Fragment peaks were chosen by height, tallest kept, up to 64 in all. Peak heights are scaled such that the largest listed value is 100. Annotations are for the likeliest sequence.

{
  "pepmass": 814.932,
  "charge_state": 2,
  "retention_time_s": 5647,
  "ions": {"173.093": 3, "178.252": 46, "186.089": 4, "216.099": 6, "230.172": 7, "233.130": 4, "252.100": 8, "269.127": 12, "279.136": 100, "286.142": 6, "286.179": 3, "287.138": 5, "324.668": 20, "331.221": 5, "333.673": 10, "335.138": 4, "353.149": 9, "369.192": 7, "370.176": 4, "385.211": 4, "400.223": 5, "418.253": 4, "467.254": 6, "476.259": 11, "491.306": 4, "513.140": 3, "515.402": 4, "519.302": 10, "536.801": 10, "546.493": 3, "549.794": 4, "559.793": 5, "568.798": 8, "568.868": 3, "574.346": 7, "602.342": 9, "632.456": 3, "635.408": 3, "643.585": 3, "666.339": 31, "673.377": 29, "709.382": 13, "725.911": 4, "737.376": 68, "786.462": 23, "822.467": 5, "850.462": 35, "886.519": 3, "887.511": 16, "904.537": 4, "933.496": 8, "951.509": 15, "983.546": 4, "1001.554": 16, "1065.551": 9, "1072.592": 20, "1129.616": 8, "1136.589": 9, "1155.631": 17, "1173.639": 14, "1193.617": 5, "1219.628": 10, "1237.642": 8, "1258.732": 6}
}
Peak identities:
y2 +PY: 279.136
b1 +[TMT6plex]-T: 331.221
b2 +S: 418.253
b3 +T: 519.302
b4 +M[Oxidation]: 666.339
b5 +A: 737.376
b6 +L: 850.462
b7 +T: 951.509
b8 +N: 1065.551
b9 +A: 1136.589
b10 +T: 1237.642
b4-CH4SO: 602.342
b5-CH4SO: 673.377
b6-CH4SO: 786.462
b7-CH4SO: 887.511
b7-H2O: 933.496
b8-CH4SO: 1001.554
b9-CH4SO: 1072.592
b10-CH4SO: 1173.639
b10-H2O: 1219.628
a3: 491.306
a5: 709.382
a6: 822.467
internal AT: 173.093
internal NA: 186.089
internal TN: 216.099
internal TNA-H2O: 269.127
internal ALT: 286.179
internal TNA: 287.138
internal ALTN: 400.223
cleaved tag: 230.172
Peptide call: [TMT6plex]-TSTM[Oxidation]ALTNATLPY
ID confidence: 0.99
Other possibilities: n/a
Formula: C68[13C]4H118N15[15N]O24S
Protein match: Alanine dehydrogenase (Dhaf_2068, B8FRW7)
Protein positions: 309-321
Protein's organism: Desulfitobacterium hafniense
Measured neutral mass: 1627.849 Da
Cleavage: one end was not made by the enzyme

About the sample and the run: Sample species: Desulfitobacterium hafniense DCB-2. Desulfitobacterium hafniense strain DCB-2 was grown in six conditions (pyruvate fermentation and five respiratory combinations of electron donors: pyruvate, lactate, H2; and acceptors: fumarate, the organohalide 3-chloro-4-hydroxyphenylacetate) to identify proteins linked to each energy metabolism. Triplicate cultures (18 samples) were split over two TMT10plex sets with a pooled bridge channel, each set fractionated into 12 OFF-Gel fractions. Conditions of this sample: strain: DCB-2; material: cells; extract: OFF-Gel peptide fraction; fraction: 04. The digestion used trypsin. Measured on Orbitrap Fusion Lumos (HCD).